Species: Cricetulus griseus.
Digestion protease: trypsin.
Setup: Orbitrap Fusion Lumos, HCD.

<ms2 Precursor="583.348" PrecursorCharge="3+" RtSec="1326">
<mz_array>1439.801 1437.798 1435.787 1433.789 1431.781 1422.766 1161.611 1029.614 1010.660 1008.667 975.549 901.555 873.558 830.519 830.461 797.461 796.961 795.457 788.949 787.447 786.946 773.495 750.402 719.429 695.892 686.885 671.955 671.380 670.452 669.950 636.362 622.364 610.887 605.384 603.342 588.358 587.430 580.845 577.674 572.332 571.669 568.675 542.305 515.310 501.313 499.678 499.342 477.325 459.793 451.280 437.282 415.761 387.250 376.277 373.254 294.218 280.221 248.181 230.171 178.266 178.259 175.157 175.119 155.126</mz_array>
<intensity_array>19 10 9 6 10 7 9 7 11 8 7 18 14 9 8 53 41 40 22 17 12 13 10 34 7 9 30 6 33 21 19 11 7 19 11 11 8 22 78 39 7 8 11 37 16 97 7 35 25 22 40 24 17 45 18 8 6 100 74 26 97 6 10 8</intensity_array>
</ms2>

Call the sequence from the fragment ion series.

Precursor at m/z 583.348 and 3+, hence neutral mass 1747.022 Da.

y ladder, read from the C-terminal end, beginning with water plus a proton (19.018):
y1 376.277: +357.259 = K(+229.16)
y2 477.325: +101.048 = T
y3 605.384: +128.059 = Q
y4 719.429: +114.045 = N
y(n) 975.549: +256.120 = maybe Q + Q
y(n) 1161.611: +186.062 = a gap that fits W, or A + D, or E + G (order open)
Intact peptide (MH+) less the final y ion: 586.42 = K(+229.16) with the terminal +229.16

b ladder, starting at 1.007 for a proton, read from the N-terminus:
b1 587.430: +586.423 = K(+229.16) with the terminal +229.16
b(n) 773.495: +186.065 = a gap that fits W, or A + D, or E + G (order open)
b(n) 830.519: +57.024 = G
b(n) 901.555: +71.036 = A
b(n) 1029.614: +128.059 = Q

The steps fix [+229.1629]-K[+229.1629](186.065 Da)GAQNQTK[+229.1629], where a mass stands for residues that they leave open.

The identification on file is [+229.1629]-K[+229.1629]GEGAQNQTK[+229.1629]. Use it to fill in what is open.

GE accounts for the 186.065 gap (calc. 186.064).
Its calculated mass is 1747.020 Da, and the precursor gives 1747.022.

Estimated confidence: almost certain, 99%
Marked peaks: tag ion 230.171 | b1^2 294.218 | y1 376.277 | b3^2 387.250 | b4^2 415.761 | b5^2 451.280 | y2 477.325 | b6^2 515.310 | b7^2 572.332 | parent-NH3^3 577.674 | b1 587.430 | y3-NH3 588.358 | y3 605.384 | b8^2 636.362 | b9^2 686.885 | y4 719.429 | b3 773.495 | y5-NH3 830.461 | b4 830.519 | a5 873.558 | b5 901.555 | y7 975.549 | b6 1029.614 | y9 1161.611